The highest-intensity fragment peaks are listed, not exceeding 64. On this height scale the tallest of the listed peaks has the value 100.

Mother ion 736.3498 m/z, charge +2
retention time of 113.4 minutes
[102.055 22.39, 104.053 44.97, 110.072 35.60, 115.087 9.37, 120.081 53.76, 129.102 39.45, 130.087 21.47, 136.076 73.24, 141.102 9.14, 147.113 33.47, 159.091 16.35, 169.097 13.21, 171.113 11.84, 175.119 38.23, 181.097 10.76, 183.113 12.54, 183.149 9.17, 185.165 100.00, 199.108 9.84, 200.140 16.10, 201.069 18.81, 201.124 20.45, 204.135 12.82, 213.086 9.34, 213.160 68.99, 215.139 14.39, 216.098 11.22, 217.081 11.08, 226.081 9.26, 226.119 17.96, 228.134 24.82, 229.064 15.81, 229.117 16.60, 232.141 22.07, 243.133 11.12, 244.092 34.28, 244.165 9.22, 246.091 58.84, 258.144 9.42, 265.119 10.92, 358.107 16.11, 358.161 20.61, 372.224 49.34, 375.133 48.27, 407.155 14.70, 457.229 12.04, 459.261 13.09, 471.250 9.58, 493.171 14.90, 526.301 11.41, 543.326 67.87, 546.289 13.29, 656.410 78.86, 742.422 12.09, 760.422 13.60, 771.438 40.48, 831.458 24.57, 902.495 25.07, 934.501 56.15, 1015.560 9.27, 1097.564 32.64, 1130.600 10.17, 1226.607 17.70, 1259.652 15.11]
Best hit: MNEYYDLPTIGR [99%]
Modifications: none
Calculated mass: 1470.6813 Da
Explained intensity: 41%
Bonds covered: 8 of 11
Protein match: 3'-5' exonuclease crn-4 (crn-4, Q10905)
Taxon: Caenorhabditis elegans
Observed mass: 1470.685 Da
Order taken from the database: M1-N2, P8-I10
Fragment ions:
- 656.41: y6
- 136.08: imm. Y
- 543.33: y5
- 246.09: b2
- 934.50: y8
- 375.13: b3
- 104.05: imm. M
- 771.44: y7
- 175.12: y1
- 1097.56: y9
- 102.06: imm. E
- 232.14: y2
- 1226.61: y10
- 358.11: b3-NH3
- 229.06: b2-NH3
- 407.16: internal NEY
- 526.30: y5-NH3

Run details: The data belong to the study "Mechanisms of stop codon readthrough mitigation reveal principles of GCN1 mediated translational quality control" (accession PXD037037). Species in the dataset: Caenorhabditis elegans and Homo sapiens. Cleaved with trypsin. Fragmentation by HCD; spectra measured on Q Exactive HF.